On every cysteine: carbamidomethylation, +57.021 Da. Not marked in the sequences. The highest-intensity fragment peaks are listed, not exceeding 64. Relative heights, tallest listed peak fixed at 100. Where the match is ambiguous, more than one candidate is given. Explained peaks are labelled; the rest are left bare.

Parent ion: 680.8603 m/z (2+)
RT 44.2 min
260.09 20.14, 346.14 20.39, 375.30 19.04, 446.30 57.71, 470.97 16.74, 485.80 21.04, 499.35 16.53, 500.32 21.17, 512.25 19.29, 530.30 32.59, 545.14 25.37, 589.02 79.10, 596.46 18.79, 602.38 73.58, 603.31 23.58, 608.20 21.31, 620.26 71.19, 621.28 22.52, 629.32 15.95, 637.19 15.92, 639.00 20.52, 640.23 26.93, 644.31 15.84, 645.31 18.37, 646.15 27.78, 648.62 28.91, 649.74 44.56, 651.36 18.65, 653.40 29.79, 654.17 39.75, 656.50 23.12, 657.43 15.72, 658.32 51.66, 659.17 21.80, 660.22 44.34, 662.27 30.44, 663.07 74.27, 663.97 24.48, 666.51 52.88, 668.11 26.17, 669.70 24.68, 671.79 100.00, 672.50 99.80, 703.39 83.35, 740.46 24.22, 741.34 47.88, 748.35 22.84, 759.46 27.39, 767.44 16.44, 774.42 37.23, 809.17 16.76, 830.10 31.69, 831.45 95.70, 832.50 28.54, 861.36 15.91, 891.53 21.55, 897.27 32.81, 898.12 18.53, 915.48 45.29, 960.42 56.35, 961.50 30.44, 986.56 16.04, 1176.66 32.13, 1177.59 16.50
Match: no confident match

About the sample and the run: The peptides come from proteins digested with trypsin. Peptides were fragmented with CID and the spectra were recorded on Orbitrap Fusion. Expect fragment mass errors of up to 0.5 m/z.